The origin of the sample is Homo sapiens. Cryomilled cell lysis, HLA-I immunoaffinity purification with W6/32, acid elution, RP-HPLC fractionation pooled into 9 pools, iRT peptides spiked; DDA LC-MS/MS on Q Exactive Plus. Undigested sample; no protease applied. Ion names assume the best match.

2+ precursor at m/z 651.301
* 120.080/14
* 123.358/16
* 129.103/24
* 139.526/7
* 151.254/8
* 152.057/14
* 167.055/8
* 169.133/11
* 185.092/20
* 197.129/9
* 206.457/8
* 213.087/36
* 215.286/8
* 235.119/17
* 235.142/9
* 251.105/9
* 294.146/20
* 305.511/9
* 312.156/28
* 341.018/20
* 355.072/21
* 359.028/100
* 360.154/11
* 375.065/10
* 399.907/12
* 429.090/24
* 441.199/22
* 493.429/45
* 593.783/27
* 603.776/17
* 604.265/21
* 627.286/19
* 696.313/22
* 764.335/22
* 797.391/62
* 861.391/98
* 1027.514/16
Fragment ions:
- 627.286: y5
- 764.335: y6 +H
- 593.783: y10(2+)
- 213.087: b2 +DP
- 312.156: b3 +V
- 441.199: b4 +E
- 797.391: y7-64
- 294.146: b3-18
- 185.092: a2
- 696.313: internal-PHGEM(ox)K
- 120.080: Imm-F
Suggested sequence: DPVEPHGEM(ox)KF
Estimated confidence: 0.99
Also possible: none
PTMs: oxidation on M9 | Chemical formula: C57H84N14O19S | Bonds covered: 6 of 10 | Source protein: Transcription intermediary factor 1-beta (TRIM28, Q13263) | Position in protein: 381-391 | Taxon: Homo sapiens | Measured neutral mass: 1300.587 Da | Residues whose order the peaks leave open: G7-F11